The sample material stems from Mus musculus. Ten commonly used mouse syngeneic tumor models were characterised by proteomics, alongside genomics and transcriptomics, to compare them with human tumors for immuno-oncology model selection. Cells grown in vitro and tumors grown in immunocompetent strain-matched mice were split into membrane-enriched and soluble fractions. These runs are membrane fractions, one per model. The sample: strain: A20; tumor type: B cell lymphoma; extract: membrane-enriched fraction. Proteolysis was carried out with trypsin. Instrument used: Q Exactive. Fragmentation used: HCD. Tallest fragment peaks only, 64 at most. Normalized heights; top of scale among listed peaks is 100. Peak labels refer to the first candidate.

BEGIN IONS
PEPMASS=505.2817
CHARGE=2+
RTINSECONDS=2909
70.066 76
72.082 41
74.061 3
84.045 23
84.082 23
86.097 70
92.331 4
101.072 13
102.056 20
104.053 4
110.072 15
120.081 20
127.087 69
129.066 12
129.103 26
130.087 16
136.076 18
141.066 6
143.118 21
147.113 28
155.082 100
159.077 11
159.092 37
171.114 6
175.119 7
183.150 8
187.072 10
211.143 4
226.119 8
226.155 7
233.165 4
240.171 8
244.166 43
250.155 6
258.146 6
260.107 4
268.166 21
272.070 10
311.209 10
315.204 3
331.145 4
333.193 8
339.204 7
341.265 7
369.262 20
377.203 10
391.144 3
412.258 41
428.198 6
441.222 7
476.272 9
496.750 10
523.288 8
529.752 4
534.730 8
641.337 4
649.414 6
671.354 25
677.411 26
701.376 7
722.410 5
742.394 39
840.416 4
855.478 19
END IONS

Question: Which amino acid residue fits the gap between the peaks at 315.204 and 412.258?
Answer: Gap: 97.054 | Match: proline (P) | Residue mass: 97.053

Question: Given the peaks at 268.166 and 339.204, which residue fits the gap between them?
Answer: The difference is 71.038, which corresponds to alanine (A), residue mass 71.037.

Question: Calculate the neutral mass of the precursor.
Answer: 1008.549 Da; that is (m/z − 1.00728) times 2.

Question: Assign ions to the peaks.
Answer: 147.113 [y1 +K]; 244.166 [y2 +P]; 315.204 [y3 +A]; 412.258 [y4 +P]; 671.354 [y6 +MQ]; 742.394 [y7 +A]; 855.478 [y8 +L]; 155.082 [b2 +GP]; 268.166 [b3 +L]; 339.204 [b4 +A]; 129.103 [y1-H2O]; 130.087 [y1-NH3]; 226.155 [y2-H2O]; 523.288 [y5-NH3]; 250.155 [b3-H2O]; 127.087 [a2]; 240.171 [a3]; 311.209 [a4]; 183.150 [int(PL-CO)]; 211.143 [int(PL)]; 226.119 [int(QP)]; 260.107 [int(MQ)]; 331.145 [int(AMQ)]; 428.198 [int(AMQP)]; 70.066 [Imm-P]; 84.045 [Imm-Q-NH3]; 84.082 [Imm-K-NH3]; 86.097 [Imm-L/I]; 101.072 [Imm-Q]; 104.053 [Imm-M]

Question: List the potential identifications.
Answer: GPLAMQPAPK (prob. 0.99)

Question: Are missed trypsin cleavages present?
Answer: Count: 0.

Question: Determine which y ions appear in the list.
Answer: y1, y2, y3, y4, y6, y7 and y8.

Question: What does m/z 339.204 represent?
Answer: The ion at m/z 339.204 is b4, corresponding to the first 4 residues (GPLA), charge 1+.

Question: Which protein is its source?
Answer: B-lymphocyte antigen CD20 (Ms4a1, P19437), residues 12 to 21.